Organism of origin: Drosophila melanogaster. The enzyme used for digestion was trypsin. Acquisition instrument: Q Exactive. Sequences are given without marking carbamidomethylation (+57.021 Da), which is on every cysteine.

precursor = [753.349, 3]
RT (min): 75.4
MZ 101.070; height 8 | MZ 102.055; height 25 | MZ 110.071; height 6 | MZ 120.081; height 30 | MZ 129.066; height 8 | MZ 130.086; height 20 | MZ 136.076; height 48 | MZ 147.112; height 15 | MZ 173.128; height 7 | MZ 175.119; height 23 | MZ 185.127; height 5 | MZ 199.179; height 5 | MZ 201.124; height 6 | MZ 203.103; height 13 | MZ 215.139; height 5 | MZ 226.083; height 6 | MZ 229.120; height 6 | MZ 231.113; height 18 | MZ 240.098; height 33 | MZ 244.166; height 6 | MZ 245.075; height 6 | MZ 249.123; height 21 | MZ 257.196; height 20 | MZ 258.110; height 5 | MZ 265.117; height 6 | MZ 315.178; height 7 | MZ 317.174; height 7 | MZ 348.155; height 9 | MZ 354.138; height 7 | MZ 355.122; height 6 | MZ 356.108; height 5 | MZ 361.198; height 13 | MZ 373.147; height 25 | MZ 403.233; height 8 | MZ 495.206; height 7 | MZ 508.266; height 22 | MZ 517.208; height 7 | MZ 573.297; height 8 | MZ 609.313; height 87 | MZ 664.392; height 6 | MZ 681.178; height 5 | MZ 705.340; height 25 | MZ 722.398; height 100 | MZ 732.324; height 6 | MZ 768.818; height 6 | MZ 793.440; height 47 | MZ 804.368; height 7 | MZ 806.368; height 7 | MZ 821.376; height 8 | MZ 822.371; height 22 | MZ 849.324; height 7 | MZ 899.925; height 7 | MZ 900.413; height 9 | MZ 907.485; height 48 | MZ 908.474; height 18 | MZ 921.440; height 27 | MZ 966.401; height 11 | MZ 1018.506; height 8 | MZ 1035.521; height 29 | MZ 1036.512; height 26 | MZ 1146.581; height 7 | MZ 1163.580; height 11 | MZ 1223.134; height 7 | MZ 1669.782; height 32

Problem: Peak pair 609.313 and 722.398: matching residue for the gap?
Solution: That is a gap of 113.085, so it matches leucine or isoleucine (L/I) (residue mass 113.084).

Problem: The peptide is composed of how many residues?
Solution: 18 residues in total.

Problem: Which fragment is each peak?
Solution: 175.119 is y1+, 361.198 is y2+, 508.266 is y3+, 609.313 is y4+, 722.398 is y5+, 793.440 is y6+, 907.485 is y7+, 1035.521 is y8+, 1163.580 is y9+, 203.103 is b2+, 495.206 is b4+, 966.401 is b8+, 1018.506 is y8-NH3+, 1146.581 is y9-NH3+, 573.297 is y9-H2O++, 348.155 is b3-H2O+, 849.324 is b7-H2O+, 185.127 is internal AL, 215.139 is internal LT, 231.113 is internal TF-H2O, 240.098 is internal EQ-H2O, 245.075 is internal DE, 249.123 is internal TF, 258.110 is internal EQ, 265.117 is internal TY, 101.070 is Q immonium, 102.055 is E immonium, 120.081 is F immonium, 136.076 is Y immonium

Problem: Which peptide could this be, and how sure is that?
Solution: TTYEQDEVEQQNALTFWR - firm

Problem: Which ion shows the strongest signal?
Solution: m/z 722.398 is assigned as y5+, that is, the last 5 residues (LTFWR), charge 1+.

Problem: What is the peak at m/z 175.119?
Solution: Assignment for m/z 175.119: y1+, i.e. the last residue (R), charge 1+.

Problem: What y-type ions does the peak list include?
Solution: y1, y2, y3, y4, y5, y6, y7, y8 and y9.

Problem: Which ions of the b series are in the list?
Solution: b2, b4 and b8.